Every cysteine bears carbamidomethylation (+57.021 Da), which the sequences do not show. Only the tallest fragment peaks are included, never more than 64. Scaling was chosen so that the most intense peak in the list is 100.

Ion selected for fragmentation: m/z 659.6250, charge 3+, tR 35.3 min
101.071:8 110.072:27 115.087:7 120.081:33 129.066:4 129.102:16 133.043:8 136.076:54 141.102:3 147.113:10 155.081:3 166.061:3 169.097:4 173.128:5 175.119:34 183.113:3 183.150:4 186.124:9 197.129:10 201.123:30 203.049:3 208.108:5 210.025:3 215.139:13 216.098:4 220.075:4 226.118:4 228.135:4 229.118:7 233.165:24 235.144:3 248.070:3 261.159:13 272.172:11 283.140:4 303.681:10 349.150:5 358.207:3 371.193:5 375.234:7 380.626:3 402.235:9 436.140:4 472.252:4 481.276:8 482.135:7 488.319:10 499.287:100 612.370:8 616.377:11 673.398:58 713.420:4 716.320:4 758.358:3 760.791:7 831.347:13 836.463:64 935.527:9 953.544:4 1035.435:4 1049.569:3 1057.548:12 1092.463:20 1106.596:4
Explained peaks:
  175.119 y1 +R
  375.234 y3 +TV
  488.319 y4 +I
  616.377 y5 +Q
  673.398 y6 +G
  836.463 y7 +Y
  935.527 y8 +V
  1049.569 y9 +N
  1106.596 y10 +G
  248.070 b2 +CS
  482.135 b4 +SM(+15.99)
  358.207 y3-NH3
  133.043 a1
  220.075 a2
  349.150 int YGQ
  101.071 Q immonium
  136.076 Y immonium
Candidate: CSSM(+15.99)M(+15.99)NQGNVYGQITVR (99%)
Chemical formula: C78H129N25O29S3 | Calculated mass: 1975.8550 Da | Precursor mass error: -0.9 ppm | Matched intensity: 37% | Bond coverage: 11 of 16

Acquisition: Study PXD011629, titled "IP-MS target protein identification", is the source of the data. The protease used was trypsin. The technique used to fragment the peptides was HCD.